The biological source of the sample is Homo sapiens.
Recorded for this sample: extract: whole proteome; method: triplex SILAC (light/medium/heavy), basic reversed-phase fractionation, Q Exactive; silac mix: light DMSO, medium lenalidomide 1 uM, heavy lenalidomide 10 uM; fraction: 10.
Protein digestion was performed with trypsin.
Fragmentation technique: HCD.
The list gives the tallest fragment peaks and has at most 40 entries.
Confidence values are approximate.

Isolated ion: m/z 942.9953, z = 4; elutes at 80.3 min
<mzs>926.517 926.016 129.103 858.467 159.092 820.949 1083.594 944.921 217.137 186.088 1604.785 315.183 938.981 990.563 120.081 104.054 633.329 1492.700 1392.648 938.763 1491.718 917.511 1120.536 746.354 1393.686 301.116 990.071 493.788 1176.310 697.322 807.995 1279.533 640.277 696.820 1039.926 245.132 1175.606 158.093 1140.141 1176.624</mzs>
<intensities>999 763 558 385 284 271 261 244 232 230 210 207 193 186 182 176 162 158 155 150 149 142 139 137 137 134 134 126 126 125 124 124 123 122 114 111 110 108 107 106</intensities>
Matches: {"MIESMSRPSMELVLWKPLPELLSDKPKPSSNTK": "good"}
Mods: none
Formula: C167H278N42O50S3
Monoisotopic mass: 3767.9664 Da
Error: -3.8 ppm
Matched intensity: 70%
Backbone bonds with an ion: 12 of 32
Protein match: Coiled-coil domain-containing protein 117 (CCDC117, Q8IWD4)
Residues the ladder does not order: M1-I2, E3-S9, M10-E11, P17-L18, P19-D24, P26-K27, P28-K33
What each peak is: 633.33 (y6) | 858.47 (y8) | 493.79 (y9 2+) | 820.95 (y15 2+) | 926.02 (y17 2+) | 990.07 (y18 2+) | 917.51 (y24 3+) | 245.13 (b2) | 1279.53 (b11) | 640.28 (b11 2+) | 1392.65 (b12) | 696.82 (b12 2+) | 1491.72 (b13) | 746.35 (b13 2+) | 1604.79 (b14) | 129.10 (y1-H2O) | 1083.59 (y10-H2O) | 217.14 (a2) | 315.18 (WK internal) | 104.05 (immonium M) | 159.09 (immonium W) | 697.32 (b12 2+ 13C) | 926.52 (y17 2+ 13C)